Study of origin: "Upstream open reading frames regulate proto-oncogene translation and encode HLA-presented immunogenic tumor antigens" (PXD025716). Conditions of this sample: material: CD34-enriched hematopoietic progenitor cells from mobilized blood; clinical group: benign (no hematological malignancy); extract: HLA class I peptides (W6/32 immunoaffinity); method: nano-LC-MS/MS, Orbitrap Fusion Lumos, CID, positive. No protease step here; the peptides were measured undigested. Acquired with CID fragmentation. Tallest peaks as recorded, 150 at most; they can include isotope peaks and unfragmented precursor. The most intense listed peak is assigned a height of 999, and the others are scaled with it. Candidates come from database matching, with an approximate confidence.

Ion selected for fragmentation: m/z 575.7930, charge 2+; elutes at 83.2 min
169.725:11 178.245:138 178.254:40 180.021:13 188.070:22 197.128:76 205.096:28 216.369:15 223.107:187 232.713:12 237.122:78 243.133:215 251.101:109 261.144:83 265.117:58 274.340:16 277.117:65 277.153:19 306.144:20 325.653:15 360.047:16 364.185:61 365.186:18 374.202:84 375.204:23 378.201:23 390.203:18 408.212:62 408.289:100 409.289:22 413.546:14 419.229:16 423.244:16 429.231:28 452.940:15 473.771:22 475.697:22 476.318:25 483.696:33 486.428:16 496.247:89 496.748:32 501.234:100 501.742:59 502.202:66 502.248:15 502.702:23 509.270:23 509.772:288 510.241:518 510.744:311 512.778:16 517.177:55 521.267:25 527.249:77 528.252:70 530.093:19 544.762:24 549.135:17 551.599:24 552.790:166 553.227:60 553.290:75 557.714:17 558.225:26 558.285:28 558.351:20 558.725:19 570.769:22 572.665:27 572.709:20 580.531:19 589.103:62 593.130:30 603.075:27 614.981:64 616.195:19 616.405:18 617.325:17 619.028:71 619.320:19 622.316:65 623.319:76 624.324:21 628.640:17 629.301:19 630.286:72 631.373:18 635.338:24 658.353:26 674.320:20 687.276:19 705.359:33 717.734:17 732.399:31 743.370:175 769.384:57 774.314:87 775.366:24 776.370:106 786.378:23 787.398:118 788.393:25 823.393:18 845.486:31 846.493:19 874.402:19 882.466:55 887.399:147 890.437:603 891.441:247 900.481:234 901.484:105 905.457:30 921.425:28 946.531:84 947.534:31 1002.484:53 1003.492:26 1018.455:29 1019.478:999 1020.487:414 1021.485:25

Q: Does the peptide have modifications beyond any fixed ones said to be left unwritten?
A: Modifications to report: none.

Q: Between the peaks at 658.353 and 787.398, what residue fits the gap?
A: Gap 129.045: glutamate (E), residue mass 129.043.

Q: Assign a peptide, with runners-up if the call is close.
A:
- SYIEHIFEI: high, 99%

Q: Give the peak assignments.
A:
  261.144 y2
  408.212 y3
  658.353 y5
  787.398 y6
  900.481 y7
  251.101 b2
  364.185 b3
  630.286 b5
  743.370 b6
  890.437 b7
  1019.478 b8
  510.241 b8(2+)
  243.133 y2-H2O
  390.203 y3-H2O
  769.384 y6-H2O
  882.466 y7-H2O
  501.234 b8-H2O(2+)
  223.107 a2
  277.117 internal FE
  277.153 internal YI
  365.186 b3 iso1
  510.744 b8(2+) iso1
  891.441 b7 iso1
  901.484 y7 iso1
  1020.487 b8 iso1
  1021.485 b8 iso2
Probably mixed in: SYIYTFNQL, 2+, precursor 574.78. Ions: y3 374.202, y4 521.267, b4 527.249, y5 622.316, b6 775.366